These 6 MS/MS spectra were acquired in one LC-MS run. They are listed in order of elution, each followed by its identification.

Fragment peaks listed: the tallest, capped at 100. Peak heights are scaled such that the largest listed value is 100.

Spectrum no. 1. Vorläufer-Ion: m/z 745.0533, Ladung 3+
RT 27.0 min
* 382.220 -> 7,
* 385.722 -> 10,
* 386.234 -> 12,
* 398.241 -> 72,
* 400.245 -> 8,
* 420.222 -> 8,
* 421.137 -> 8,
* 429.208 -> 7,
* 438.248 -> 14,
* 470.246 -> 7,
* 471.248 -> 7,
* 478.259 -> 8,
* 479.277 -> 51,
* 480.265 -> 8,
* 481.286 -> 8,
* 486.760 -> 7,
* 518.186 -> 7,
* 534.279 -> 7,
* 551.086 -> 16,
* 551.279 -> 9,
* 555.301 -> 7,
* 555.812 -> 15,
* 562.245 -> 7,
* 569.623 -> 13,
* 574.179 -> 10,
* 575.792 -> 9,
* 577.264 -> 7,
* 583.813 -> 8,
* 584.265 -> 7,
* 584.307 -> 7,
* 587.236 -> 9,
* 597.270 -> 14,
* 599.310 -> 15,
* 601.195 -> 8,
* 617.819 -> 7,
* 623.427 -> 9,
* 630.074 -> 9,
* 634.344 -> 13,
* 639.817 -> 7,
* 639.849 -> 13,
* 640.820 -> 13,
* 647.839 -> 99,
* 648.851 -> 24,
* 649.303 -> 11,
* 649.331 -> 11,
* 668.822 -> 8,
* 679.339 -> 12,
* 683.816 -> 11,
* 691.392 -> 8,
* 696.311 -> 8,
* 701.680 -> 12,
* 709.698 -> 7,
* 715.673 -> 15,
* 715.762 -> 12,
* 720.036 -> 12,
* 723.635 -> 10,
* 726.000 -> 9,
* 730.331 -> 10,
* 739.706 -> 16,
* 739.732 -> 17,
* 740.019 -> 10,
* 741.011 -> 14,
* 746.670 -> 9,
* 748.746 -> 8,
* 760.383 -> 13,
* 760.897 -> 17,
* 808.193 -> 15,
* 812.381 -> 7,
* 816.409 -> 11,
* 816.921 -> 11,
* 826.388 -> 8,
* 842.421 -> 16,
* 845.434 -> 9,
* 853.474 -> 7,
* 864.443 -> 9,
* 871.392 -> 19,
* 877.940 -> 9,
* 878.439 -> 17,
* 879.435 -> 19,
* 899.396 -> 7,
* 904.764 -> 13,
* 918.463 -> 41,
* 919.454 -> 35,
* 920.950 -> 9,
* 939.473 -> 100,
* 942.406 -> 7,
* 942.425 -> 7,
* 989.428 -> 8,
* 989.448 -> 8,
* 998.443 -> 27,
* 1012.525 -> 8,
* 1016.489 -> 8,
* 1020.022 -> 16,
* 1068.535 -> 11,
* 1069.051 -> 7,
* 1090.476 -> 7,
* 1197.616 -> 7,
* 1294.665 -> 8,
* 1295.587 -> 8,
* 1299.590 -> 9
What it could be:
- PPQRPPPQGGPGQPQGMQPPGK, 99%
Assigned peaks:
398.24  y4
842.42  y8
939.47  y9
470.25  y9 2+
534.28  y10 2+
639.82  y13 2+
877.94  y18 2+
1020.02  y20 2+
1068.54  y21 2+
479.28  b4
385.72  b7 2+
478.26  b9 2+
1012.53  b10
555.30  b11 2+
583.81  b12 2+
1294.67  b13
647.84  b13 2+
760.38  b15 2+
918.46  b18 2+
845.43  b17-H2O 2+
382.22  int. PQR
878.44  y18 2+ 13C

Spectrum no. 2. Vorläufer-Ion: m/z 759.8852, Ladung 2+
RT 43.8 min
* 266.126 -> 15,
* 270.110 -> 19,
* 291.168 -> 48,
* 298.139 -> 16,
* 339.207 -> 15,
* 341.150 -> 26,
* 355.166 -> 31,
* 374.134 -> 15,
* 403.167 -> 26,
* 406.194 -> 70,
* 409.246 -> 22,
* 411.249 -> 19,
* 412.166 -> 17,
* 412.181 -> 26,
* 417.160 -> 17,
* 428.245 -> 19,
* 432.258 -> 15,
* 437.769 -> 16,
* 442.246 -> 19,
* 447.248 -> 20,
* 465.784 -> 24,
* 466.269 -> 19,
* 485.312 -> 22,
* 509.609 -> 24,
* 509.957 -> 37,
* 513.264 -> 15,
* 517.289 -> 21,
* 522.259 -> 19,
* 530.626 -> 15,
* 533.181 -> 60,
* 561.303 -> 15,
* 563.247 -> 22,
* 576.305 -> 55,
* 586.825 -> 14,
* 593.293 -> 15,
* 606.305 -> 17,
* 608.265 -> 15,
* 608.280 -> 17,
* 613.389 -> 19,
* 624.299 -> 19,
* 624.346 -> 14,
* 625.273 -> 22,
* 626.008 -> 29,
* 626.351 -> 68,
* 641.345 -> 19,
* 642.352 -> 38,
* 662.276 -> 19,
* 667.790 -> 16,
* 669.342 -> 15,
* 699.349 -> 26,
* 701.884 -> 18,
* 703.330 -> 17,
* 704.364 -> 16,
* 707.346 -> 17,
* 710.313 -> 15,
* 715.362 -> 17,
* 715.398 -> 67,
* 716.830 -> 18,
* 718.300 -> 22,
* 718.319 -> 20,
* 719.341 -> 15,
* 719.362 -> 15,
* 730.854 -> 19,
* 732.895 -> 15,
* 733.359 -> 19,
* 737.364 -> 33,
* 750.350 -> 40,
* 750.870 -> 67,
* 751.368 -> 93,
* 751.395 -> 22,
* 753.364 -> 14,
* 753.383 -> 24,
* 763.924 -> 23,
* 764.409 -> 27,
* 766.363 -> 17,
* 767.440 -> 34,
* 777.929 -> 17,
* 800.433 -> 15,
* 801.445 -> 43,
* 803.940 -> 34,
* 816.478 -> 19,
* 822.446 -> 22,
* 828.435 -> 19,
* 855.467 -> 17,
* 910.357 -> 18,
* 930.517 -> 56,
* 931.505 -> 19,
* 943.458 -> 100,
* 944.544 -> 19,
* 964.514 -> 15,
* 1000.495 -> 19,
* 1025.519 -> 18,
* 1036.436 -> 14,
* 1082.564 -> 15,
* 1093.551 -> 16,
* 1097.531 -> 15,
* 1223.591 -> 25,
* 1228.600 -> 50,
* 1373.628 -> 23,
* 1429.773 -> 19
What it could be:
- RPTSISWDGLDSGK, 99%
Assigned peaks:
291.17  y3
406.19  y4
576.31  y6
442.25  b4
642.35  b6
828.44  b7
943.46  b8
1000.50  b9
1228.60  b11
624.30  y12-H2O 2+
624.35  b6-H2O
750.87  p-H2O 2+
751.37  p-NH3 2+

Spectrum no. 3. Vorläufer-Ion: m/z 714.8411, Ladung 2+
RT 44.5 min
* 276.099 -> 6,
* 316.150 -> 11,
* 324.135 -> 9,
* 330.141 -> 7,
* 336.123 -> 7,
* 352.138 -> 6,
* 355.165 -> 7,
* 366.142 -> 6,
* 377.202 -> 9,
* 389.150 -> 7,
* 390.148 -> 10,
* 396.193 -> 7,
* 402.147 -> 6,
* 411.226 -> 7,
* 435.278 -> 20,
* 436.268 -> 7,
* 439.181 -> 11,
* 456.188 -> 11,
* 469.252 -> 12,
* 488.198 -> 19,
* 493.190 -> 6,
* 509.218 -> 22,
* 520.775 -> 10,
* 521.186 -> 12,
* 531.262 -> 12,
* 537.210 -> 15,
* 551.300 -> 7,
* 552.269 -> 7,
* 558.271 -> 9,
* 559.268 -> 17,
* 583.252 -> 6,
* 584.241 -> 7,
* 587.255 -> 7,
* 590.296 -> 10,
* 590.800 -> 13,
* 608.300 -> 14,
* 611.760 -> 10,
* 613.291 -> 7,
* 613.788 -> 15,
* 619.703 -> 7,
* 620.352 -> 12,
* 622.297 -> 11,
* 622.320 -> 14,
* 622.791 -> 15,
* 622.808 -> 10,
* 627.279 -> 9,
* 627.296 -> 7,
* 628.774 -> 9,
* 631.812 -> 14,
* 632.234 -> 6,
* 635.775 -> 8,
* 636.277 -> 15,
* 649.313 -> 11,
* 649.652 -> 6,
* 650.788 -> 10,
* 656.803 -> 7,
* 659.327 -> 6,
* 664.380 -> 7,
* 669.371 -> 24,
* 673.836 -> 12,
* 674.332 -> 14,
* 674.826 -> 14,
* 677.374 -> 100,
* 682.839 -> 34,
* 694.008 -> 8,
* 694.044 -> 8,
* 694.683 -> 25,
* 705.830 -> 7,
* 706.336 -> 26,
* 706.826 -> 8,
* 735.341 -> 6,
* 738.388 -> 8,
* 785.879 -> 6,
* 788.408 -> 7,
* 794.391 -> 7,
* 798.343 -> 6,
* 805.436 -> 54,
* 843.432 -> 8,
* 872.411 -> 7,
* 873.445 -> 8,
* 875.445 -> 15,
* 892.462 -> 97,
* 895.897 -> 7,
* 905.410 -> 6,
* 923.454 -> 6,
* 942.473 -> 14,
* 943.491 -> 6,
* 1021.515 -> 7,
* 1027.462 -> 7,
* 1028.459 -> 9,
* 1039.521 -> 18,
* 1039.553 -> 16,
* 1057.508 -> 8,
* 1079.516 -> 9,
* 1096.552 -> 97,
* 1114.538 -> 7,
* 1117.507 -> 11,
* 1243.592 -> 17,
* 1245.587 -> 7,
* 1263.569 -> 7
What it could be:
- NAM[+15.9949]GFSQGGQFLR, 99%
Assigned peaks:
435.28  y3
620.35  y5
677.37  y6
805.44  y7
892.46  y8
1039.52  y9
1096.55  y10
1243.59  y11
622.30  y11 2+
390.15  b4
537.21  b5
788.41  y7-NH3
875.45  y8-NH3
1021.52  y9-H2O
1079.52  y10-NH3
590.30  y11-CH4SO 2+
613.29  y11-H2O 2+
613.79  y11-NH3 2+
649.31  y12-NH3 2+
509.22  a5
682.84  p-CH4SO 2+
705.83  p-H2O 2+
706.34  p-NH3 2+
276.10  int. AM[+15.9949]G
330.14  int. SQGG
590.80  y11-CH4SO 2+ 13C

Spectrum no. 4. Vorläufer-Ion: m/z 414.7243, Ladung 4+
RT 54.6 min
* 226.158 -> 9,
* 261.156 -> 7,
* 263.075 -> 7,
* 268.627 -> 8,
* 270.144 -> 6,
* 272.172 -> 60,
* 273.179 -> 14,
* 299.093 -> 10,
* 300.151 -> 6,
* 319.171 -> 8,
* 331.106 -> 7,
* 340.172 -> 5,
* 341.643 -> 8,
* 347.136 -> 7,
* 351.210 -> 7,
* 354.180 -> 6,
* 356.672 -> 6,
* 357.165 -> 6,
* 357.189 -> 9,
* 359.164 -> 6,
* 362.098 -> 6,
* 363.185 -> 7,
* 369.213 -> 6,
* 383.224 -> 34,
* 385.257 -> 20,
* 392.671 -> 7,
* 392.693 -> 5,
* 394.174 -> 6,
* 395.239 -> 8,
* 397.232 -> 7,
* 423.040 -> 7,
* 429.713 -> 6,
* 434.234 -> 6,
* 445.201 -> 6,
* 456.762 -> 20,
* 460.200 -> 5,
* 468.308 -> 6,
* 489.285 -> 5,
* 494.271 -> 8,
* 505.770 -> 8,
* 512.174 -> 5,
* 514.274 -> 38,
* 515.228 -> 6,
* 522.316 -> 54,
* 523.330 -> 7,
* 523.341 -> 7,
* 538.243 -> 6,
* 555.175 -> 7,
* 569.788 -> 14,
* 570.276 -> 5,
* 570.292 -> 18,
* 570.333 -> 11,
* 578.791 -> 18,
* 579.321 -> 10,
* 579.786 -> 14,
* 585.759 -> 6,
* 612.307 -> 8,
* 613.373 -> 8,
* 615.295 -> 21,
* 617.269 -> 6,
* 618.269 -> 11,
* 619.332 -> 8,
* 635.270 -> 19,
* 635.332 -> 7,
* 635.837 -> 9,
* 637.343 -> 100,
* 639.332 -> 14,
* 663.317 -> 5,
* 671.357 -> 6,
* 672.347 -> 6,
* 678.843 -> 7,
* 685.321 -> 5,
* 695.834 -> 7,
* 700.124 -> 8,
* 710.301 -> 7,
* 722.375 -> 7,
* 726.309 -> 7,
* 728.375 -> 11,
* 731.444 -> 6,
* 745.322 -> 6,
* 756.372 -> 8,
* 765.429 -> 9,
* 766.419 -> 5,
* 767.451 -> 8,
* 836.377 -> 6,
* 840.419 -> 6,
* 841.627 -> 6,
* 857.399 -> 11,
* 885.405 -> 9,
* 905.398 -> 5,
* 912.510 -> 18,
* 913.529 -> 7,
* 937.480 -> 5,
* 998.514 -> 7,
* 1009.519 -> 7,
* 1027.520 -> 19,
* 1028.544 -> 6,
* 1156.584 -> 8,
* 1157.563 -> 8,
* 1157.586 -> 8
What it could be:
- LVSSIEDFKDHIPR, 99%
Assigned peaks:
272.17  y2
385.26  y3
522.32  y4
637.34  y5
319.17  y5 2+
765.43  y6
383.22  y6 2+
912.51  y7
456.76  y7 2+
1027.52  y8
514.27  y8 2+
1156.58  y9
578.79  y9 2+
635.33  y10 2+
678.84  y11 2+
722.38  y12 2+
619.33  y5-H2O
1009.52  y8-H2O
569.79  y9-H2O 2+
570.28  y9-NH3 2+
369.21  b4-H2O
494.27  int. KDHI
570.29  y9-H2O 2+ 13C
635.84  y10 2+ 13C
1157.59  y9 13C

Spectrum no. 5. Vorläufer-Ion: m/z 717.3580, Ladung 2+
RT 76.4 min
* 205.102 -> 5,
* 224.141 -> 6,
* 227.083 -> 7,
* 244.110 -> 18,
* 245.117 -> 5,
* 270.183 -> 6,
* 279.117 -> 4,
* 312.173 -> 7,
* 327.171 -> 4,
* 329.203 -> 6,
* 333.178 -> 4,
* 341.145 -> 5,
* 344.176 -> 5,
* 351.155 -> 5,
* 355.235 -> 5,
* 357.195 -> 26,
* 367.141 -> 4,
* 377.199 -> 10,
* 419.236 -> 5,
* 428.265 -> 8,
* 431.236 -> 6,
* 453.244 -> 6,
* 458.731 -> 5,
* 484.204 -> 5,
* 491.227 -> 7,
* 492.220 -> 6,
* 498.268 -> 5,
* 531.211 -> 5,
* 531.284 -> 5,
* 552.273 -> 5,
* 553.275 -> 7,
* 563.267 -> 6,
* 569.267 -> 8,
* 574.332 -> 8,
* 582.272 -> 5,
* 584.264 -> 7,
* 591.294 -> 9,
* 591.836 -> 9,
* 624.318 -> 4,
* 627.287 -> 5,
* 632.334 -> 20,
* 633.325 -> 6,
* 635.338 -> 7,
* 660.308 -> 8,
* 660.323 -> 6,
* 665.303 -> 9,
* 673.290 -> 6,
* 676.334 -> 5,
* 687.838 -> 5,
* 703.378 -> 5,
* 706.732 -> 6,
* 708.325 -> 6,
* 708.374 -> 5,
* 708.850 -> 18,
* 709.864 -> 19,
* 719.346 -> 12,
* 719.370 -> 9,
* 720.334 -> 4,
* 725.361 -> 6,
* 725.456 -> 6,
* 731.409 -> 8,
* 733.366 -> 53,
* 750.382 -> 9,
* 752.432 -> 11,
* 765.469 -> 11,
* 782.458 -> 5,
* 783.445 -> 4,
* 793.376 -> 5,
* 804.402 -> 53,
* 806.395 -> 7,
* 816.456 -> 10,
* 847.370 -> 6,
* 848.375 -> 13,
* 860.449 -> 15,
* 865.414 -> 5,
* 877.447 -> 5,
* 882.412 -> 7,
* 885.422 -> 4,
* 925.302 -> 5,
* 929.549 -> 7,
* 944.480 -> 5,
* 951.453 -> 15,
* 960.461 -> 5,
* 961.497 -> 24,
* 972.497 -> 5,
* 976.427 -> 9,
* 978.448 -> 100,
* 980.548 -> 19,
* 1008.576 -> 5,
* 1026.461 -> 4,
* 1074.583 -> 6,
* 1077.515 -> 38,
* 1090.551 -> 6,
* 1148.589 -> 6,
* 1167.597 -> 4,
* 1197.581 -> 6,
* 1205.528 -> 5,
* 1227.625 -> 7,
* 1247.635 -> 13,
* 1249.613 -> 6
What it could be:
- WGLVC[+71.0371]AGLADMAR, 99%
Assigned peaks:
377.20  y3
492.22  y4
563.27  y5
676.33  y6
733.37  y7
804.40  y8
978.45  y9
1077.52  y10
1247.64  y12
624.32  y12 2+
244.11  b2
357.20  b3
329.20  a3
708.85  p-NH3 2+
270.18  int. GLV

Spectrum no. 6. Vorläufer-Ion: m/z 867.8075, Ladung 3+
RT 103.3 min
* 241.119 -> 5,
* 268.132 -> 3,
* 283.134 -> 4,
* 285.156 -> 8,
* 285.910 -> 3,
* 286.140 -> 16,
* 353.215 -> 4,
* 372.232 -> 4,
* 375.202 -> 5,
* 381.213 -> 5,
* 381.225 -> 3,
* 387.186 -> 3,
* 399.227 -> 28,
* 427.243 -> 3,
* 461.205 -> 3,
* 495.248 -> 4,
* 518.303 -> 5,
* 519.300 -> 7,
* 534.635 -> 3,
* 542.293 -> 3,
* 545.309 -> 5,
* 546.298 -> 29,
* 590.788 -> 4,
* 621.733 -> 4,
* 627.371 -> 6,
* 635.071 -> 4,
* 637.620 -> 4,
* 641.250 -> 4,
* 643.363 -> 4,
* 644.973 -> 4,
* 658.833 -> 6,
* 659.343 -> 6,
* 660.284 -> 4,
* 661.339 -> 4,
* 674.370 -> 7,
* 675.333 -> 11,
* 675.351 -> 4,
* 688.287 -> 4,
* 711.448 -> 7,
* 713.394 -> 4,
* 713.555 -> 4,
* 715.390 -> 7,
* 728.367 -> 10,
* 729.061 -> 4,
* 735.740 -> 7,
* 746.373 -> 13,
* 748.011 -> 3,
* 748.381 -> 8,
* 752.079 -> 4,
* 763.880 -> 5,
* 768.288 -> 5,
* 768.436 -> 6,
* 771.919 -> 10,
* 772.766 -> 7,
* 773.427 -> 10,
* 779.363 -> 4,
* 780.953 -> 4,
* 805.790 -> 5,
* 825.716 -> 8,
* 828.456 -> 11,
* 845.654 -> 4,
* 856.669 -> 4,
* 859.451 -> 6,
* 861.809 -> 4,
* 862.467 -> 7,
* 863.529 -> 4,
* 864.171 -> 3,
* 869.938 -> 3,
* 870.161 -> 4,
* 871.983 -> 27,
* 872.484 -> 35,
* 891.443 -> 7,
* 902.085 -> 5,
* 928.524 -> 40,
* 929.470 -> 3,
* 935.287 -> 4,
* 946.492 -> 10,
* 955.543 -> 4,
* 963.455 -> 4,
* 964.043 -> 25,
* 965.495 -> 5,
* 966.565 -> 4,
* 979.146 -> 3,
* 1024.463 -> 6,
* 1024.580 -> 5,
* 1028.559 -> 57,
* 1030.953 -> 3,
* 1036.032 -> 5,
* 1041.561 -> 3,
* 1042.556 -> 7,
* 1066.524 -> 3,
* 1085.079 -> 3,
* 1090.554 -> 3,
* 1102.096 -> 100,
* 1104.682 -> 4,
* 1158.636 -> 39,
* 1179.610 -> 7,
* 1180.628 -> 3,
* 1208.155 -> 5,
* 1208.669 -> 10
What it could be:
- N[+0.9840]AVLFEAISLIIHHDSEPNLLVR, 98%
Assigned peaks:
711.45  y6
1042.56  y9
1179.61  y10
658.83  y11 2+
715.39  y12 2+
771.92  y13 2+
828.46  y14 2+
871.98  y15 2+
928.52  y16 2+
964.04  y17 2+
1028.56  y18 2+
1102.10  y19 2+
1158.64  y20 2+
772.77  y20 3+
1208.16  y21 2+
286.14  b3
399.23  b4
546.30  b5
675.33  b6
746.37  b7
859.45  b8
946.49  b9
955.54  y17-NH3 2+
268.13  b3-H2O
381.21  b4-H2O
728.37  b7-H2O
929.47  b9-NH3
1041.56  b10-H2O
861.81  p-H2O 3+
872.48  y15 2+ 13C

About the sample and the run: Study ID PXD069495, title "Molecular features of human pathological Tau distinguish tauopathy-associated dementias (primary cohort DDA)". Sample organism: Homo sapiens. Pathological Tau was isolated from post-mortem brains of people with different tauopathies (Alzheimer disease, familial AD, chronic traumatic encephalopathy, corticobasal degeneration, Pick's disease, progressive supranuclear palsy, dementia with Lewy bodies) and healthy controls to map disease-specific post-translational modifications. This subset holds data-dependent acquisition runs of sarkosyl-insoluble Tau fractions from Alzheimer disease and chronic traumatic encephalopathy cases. Experimental condition: material: cerebral cortex; clinical group: chronic traumatic encephalopathy; extract: sarkosyl-insoluble fraction. The proteins underwent trypsin digestion. Measured on timsTOF Pro.